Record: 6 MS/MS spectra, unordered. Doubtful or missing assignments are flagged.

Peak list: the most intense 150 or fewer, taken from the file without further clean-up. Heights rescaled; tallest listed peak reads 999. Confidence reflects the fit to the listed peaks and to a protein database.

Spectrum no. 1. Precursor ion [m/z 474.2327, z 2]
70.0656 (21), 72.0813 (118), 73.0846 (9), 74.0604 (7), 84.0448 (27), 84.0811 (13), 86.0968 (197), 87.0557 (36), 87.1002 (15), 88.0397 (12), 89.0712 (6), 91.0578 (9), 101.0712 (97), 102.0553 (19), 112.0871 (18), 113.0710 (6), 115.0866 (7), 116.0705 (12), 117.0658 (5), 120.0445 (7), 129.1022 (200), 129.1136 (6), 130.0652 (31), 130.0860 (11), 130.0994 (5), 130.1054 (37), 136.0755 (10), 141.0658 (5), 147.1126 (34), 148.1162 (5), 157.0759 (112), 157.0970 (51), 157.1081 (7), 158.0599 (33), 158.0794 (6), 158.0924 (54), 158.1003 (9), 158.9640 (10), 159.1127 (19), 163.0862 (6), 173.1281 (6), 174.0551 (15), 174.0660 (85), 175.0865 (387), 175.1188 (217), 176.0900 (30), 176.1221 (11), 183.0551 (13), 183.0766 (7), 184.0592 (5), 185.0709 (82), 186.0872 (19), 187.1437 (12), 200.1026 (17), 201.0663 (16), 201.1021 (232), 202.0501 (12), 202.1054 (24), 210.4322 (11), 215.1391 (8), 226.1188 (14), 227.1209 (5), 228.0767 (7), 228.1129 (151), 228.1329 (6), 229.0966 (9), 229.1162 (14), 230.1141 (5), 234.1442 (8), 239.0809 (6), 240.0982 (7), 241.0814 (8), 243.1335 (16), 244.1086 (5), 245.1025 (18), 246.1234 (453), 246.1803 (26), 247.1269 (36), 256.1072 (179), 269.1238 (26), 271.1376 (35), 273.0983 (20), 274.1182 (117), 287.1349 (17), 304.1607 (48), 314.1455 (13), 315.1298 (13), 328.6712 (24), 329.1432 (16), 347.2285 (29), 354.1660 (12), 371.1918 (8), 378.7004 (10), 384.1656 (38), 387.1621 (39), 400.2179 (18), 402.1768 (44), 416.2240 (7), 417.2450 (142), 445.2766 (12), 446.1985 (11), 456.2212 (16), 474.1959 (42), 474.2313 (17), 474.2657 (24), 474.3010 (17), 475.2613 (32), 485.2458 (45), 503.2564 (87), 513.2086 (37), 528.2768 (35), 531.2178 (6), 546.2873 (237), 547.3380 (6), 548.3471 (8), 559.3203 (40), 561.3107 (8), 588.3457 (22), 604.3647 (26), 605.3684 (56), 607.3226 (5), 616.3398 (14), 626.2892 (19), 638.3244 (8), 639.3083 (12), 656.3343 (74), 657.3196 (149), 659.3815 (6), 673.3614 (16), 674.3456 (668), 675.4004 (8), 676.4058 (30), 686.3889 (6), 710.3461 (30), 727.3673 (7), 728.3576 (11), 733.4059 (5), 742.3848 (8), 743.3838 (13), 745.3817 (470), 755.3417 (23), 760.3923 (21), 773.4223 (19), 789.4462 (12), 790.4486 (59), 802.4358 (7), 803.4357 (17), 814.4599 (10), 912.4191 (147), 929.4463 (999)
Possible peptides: not identified

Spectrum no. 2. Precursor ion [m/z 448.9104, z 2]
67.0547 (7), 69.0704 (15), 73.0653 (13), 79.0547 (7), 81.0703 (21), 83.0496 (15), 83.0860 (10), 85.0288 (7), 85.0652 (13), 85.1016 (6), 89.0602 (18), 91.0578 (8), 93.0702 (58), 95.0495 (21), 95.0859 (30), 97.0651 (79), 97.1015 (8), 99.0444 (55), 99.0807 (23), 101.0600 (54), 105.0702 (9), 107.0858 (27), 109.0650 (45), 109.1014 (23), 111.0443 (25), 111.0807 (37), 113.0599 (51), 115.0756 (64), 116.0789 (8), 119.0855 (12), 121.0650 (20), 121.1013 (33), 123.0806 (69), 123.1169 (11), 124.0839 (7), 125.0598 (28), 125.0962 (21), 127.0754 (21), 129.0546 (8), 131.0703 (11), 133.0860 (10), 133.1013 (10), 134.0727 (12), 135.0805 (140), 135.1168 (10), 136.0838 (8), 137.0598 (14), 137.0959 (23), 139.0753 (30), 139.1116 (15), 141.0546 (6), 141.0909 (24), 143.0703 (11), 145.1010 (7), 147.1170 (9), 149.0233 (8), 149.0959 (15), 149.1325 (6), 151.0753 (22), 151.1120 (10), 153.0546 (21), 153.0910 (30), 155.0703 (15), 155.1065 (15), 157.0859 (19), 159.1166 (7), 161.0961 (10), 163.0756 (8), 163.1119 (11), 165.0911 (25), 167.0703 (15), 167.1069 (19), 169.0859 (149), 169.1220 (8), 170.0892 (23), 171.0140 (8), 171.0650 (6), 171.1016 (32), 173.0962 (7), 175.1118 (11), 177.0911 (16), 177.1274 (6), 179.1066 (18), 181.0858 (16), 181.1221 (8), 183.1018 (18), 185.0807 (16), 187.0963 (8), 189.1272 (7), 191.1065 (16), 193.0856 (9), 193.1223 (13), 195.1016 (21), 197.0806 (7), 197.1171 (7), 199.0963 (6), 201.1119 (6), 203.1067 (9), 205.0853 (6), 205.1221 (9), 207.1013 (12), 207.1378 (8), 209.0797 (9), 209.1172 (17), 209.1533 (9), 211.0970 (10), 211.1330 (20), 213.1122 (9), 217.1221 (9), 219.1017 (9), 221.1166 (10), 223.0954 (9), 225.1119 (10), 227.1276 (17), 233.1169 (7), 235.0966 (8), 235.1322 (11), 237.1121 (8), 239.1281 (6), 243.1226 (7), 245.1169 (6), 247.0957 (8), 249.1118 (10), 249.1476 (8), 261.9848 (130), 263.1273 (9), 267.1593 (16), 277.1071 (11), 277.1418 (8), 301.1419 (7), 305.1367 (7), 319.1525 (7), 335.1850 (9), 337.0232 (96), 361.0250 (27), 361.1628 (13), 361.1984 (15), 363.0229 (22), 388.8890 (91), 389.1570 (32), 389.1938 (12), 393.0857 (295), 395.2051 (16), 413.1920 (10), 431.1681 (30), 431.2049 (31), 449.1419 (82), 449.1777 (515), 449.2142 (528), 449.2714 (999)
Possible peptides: no confident match

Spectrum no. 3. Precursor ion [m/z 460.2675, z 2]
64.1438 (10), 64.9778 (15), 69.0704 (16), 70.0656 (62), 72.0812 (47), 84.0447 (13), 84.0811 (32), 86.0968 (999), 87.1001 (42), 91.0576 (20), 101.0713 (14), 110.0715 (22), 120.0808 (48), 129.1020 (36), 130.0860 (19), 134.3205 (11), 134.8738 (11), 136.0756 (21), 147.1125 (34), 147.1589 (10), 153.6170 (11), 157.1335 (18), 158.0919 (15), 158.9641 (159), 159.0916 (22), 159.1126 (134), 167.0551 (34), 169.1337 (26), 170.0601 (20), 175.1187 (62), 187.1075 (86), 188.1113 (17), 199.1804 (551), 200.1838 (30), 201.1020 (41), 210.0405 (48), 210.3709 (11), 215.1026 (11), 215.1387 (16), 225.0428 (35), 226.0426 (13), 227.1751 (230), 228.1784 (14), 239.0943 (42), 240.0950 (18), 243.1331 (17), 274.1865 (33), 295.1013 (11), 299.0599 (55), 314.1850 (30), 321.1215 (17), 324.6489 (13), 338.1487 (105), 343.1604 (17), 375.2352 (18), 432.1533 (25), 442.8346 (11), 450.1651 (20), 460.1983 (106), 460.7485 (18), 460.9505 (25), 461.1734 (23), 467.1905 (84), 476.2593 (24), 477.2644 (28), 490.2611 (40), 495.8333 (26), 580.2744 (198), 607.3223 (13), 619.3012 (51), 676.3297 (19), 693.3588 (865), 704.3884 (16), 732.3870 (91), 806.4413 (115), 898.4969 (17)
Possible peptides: unknown

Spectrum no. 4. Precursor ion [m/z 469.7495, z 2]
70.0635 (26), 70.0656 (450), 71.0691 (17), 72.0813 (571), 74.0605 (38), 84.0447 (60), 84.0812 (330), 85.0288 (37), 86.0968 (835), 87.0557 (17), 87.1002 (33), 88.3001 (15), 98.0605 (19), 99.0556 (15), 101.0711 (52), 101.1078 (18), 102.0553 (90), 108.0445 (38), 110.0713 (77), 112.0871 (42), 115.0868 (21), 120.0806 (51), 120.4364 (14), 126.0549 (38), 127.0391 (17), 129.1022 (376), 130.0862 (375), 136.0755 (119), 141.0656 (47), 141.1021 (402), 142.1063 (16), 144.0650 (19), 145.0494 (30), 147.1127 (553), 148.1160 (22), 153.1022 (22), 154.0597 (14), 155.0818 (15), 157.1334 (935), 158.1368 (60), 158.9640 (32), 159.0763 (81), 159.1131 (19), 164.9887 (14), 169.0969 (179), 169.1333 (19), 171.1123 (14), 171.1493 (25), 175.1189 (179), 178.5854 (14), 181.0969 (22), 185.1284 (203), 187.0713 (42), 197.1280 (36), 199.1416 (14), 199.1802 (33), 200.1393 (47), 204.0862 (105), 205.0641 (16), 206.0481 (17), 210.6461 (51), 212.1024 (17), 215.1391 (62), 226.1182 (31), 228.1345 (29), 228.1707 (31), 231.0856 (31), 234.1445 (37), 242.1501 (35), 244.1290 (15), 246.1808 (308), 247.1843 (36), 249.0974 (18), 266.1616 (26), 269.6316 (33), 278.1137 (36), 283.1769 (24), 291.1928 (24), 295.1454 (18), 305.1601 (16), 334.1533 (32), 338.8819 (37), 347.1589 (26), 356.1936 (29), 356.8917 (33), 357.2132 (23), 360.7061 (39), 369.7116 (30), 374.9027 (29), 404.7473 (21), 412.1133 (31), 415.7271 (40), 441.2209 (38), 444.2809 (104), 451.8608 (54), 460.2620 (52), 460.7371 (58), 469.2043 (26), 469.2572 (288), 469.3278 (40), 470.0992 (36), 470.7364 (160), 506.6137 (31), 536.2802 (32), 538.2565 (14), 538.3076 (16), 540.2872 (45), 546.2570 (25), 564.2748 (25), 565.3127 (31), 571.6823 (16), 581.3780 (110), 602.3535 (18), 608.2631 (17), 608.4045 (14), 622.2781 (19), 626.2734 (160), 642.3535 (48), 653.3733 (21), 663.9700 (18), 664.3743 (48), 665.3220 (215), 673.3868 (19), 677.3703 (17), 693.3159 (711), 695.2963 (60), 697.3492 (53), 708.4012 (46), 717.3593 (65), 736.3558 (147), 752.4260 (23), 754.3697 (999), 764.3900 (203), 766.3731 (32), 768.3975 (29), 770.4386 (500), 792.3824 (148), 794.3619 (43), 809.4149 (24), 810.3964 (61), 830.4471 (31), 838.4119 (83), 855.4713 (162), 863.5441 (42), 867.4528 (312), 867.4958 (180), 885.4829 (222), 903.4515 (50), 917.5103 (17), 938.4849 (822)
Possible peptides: no reliable match

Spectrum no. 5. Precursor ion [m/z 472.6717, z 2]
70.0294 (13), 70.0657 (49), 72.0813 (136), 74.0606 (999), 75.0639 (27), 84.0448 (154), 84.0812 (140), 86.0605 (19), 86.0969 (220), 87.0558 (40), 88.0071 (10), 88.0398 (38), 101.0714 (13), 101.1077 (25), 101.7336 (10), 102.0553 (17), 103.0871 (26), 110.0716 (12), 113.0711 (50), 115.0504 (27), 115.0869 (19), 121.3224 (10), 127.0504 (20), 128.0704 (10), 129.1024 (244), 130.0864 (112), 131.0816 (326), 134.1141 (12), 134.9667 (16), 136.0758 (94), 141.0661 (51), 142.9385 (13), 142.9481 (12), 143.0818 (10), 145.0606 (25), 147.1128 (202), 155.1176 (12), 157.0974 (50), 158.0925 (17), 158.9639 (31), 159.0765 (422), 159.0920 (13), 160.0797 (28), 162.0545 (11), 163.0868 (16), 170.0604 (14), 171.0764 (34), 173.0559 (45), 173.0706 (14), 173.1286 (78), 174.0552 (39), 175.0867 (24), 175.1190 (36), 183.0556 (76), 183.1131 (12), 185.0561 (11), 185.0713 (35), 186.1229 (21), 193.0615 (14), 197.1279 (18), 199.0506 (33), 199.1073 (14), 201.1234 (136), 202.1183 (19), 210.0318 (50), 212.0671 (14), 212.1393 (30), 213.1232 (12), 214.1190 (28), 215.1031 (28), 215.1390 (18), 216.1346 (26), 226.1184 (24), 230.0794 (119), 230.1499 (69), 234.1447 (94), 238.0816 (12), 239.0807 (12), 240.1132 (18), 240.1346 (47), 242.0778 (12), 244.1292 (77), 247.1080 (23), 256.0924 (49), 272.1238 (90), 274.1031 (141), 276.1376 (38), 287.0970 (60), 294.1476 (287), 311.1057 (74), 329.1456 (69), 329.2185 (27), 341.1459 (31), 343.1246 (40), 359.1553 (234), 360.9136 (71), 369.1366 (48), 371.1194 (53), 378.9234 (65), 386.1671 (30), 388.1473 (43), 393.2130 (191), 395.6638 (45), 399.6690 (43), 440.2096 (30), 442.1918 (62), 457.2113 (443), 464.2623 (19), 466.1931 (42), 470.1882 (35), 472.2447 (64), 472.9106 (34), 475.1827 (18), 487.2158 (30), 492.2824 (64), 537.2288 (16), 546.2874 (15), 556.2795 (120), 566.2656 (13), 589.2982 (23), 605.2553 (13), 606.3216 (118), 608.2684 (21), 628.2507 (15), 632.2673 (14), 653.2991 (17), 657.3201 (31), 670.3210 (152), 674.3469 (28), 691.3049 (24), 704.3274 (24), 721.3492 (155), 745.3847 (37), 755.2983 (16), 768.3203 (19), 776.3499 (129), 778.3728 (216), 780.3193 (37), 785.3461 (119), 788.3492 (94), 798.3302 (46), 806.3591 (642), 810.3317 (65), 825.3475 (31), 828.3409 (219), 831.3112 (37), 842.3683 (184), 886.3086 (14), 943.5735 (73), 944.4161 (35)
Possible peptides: no reliable match

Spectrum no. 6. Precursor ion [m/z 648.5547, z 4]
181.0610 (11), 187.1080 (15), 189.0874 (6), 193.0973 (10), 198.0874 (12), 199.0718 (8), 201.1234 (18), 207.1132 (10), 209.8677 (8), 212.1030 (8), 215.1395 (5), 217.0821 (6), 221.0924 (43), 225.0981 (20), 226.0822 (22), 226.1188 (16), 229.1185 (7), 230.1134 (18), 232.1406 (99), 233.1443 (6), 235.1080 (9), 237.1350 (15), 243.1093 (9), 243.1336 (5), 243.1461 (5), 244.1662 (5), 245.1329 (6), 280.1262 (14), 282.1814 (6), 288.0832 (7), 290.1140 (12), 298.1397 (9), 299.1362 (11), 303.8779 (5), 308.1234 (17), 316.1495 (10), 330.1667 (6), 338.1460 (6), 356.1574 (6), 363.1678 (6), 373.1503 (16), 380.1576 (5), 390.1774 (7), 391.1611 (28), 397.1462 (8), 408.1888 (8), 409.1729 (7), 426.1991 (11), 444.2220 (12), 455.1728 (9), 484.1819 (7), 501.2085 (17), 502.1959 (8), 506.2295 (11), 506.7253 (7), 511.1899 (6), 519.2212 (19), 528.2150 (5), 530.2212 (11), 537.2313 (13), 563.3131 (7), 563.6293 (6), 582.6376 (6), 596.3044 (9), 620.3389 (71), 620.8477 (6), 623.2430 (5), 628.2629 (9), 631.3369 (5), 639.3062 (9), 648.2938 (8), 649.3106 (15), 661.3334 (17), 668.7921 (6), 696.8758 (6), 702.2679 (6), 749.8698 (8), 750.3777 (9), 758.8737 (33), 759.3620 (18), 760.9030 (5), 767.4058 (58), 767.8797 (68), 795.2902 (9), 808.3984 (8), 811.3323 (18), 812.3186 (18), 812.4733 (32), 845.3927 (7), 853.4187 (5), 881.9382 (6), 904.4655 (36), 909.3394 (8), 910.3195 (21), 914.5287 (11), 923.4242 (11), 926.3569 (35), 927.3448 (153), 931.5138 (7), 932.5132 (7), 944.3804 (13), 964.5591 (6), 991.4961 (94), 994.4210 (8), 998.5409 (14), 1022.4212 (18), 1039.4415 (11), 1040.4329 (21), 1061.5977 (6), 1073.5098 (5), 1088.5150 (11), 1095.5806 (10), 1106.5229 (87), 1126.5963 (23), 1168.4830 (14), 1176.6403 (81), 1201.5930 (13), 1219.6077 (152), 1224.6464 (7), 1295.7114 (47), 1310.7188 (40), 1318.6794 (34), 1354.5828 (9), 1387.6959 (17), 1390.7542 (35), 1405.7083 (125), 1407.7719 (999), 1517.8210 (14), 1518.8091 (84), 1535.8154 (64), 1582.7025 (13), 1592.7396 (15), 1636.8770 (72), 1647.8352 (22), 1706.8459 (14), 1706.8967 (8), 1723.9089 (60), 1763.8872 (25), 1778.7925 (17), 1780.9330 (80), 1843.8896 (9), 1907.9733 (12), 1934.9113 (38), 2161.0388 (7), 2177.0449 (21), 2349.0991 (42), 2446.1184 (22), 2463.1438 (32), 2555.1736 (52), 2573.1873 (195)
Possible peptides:
1. QNGDNKGDDIESVLDSHFGSSNKK (almost certain)
Explained intensity: 33%
Backbone bonds with an ion: 16 of 23
Residues the ladder does not order: G3-D4, N5-K6, G7-D8, S20-K24
Identified fragments:
563.31	y5
620.34	y6
767.41	y7
904.47	y8
991.50	y9
1106.52	y10
1219.61	y11
1318.68	y12
1405.71	y13
767.88	y14^2
1647.84	y15
881.94	y16^2
1934.91	y18
2177.04	y20
2349.10	y22
2463.14	y23
243.11	b2
944.38	b9
750.38	y7-NH3
444.22	y8-NH3^2
1088.52	y10-H2O
1201.59	y11-H2O
1387.70	y13-H2O
758.87	y14-H2O^2
759.36	y14-NH3^2
2446.12	y23-NH3
225.10	b2-H2O
226.08	b2-NH3
397.15	b4-H2O
511.19	b5-H2O
811.33	b8-H2O
812.32	b8-NH3
926.36	b9-H2O
927.34	b9-NH3
1039.44	b10-H2O
1040.43	b10-NH3
1168.48	b11-H2O
628.26	b12-H2O^2
1354.58	b13-H2O
1582.70	b15-H2O
288.08	int. GDD
298.14	int. ESV-H2O
316.15	int. ESV
330.17	int. IES

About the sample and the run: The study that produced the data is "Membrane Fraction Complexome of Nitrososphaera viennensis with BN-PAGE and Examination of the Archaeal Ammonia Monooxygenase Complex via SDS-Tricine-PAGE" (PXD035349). Organism: Nitrososphaera viennensis EN76. The study characterises the membrane protein complexes of the ammonia-oxidizing archaeon Nitrososphaera viennensis to determine the subunit composition of the ammonia monooxygenase (AMO) complex. Membrane proteins from bioreactor-grown cells were separated by blue native PAGE, and gel bands were analysed by proteomics. The main AMO band was further resolved by SDS-Tricine-PAGE, and an AmoC band was digested with trypsin, chymotrypsin or GluC to distinguish AmoC homologs. Enzyme: trypsin. Tandem mass spectra were obtained on Q Exactive HF. Fragment m/z values are singly charged equivalents where a charge could be assigned, and as recorded otherwise.